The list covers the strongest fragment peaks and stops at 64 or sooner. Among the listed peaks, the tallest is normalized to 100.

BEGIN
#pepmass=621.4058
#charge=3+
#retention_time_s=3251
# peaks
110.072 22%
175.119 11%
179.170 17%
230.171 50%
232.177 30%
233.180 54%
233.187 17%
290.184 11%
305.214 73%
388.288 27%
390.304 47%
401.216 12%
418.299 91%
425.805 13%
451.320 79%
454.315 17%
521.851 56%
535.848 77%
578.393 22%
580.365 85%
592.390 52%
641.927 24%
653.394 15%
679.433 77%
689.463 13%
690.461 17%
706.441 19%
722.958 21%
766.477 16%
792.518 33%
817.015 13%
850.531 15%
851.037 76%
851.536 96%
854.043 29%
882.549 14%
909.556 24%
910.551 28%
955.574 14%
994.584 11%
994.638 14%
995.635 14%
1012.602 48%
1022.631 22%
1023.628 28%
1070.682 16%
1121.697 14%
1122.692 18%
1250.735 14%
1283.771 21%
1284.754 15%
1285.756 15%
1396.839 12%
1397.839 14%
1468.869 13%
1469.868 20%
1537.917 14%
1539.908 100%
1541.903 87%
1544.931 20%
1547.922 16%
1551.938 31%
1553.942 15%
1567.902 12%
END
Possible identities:
1. (+304.21)-IK(+304.21)GYIVEK(+304.21) 99%
Modified residues: a TMTpro tag on the N-terminus, a TMTpro tag on K2 and a TMTpro tag on K8
Chemical formula: C69[13C]21H151N13[15N]6O21
Theoretical neutral mass: 1861.1859 Da
Mass error: +5.2 ppm
Cleavages seen: 7 of 7
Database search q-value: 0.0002
From protein: Titin (Ttn, A2ASS6)
Protein positions: 15408-15415
Stretches of unproven order: none
Fragment ions:
whole tag 305.214
a_1 390.304
b_1 418.299
b_2^2 425.805
y_1 451.320
b_3^2 454.315
b_4^2 535.848
y_2 580.365
b_5^2 592.390
b_6^2 641.927
K(+304.21)GY internal 653.394
y_3 679.433
b_7^2 706.441
y_7^2 722.958
K(+304.21)GYI internal 766.477
y_4 792.518
y_5 955.574
y_6-18 994.584
y_6 1012.602
b_4 1070.682

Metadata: Organism of origin: Mus musculus. The sample: material: heart tissue; fraction: 40. Digestion of the proteins employed trypsin. Setup: Q Exactive HF, HCD.